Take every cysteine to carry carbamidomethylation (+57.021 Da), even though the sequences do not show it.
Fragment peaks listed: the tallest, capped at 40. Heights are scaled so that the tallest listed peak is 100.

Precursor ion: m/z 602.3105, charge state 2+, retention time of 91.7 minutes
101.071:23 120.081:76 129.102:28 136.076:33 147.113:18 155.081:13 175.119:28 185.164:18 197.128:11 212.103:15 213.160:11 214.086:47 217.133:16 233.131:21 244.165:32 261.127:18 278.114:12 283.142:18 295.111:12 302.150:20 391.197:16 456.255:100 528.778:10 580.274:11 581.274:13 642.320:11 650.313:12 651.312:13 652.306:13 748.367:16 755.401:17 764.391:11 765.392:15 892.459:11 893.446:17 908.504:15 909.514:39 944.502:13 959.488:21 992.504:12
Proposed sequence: FPGFLADPPSR (very strong)
Modified residues: none
Chemical formula: C57H82N14O15
Calculated monoisotopic mass: 1202.6084 Da
Precursor error: -1.6 ppm
Share of listed intensity explained: 37%
Cleavages seen: 7 of 10
Residues whose order the peaks leave open: A6-D7, P8-S10
Annotated peaks:
101.071 23 n/a
120.081 76 imm. F
129.102 28 n/a
136.076 33 n/a
147.113 18 n/a
155.081 13 n/a
175.119 28 y1+
185.164 18 n/a
197.128 11 n/a
212.103 15 n/a
213.160 11 n/a
214.086 47 n/a
217.133 16 a2+
233.131 21 n/a
244.165 32 n/a
261.127 18 n/a
278.114 12 n/a
283.142 18 n/a
295.111 12 n/a
302.150 20 b3+
391.197 16 n/a
456.255 100 y4+
528.778 10 y10++
580.274 11 n/a
581.274 13 n/a
642.320 11 y6+
650.313 12 n/a
651.312 13 n/a
652.306 13 n/a
748.367 16 b7+
755.401 17 y7+
764.391 11 n/a
765.392 15 n/a
892.459 11 n/a
893.446 17 n/a
908.504 15 n/a
909.514 39 n/a
944.502 13 n/a
959.488 21 y9+
992.504 12 n/a

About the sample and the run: Proteolytic enzyme: trypsin. Fragmentation was carried out by HCD, with Orbitrap Exploris 480 as the instrument.